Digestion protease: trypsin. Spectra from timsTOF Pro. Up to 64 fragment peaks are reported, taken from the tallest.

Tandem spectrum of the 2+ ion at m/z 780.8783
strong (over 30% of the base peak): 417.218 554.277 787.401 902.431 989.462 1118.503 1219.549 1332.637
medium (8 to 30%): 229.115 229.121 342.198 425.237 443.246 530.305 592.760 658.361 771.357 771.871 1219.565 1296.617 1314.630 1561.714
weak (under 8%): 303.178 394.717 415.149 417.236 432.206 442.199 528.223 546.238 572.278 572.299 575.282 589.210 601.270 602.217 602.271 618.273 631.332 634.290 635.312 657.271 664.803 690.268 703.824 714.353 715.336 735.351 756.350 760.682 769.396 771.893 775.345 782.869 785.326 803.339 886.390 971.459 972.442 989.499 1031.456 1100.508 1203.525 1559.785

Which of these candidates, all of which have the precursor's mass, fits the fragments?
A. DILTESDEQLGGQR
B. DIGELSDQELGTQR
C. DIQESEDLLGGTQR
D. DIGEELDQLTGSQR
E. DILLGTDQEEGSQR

A; DILTESDEQLGGQR. b and y ions that find a matching peak: 15 for A, 4 for B, 4 for C, 3 for D and 5 for E.

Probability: 0.99
Assigned peaks:
| m/z | ion |
|---|---|
| 229.12 | b2 |
| 303.18 | y2 |
| 342.20 | b3 |
| 417.22 | y4 |
| 425.24 | b4-H2O |
| 443.25 | b4 |
| 530.31 | y5 |
| 554.28 | b5-H2O |
| 572.30 | b5 |
| 601.27 | y11-H2O 2+ |
| 658.36 | y6 |
| 714.35 | y13-H2O 2+ |
| 756.35 | b7-H2O |
| 769.40 | y7-H2O |
| 771.87 | precursor-H2O 2+ |
| 787.40 | y7 |
| 902.43 | y8 |
| 971.46 | y9-H2O |
| 972.44 | y9-NH3 |
| 989.46 | y9 |
| 1031.46 | b9 |
| 1100.51 | y10-H2O |
| 1118.50 | y10 |
| 1219.55 | y11 |
| 1314.63 | y12-H2O |
| 1332.64 | y12 |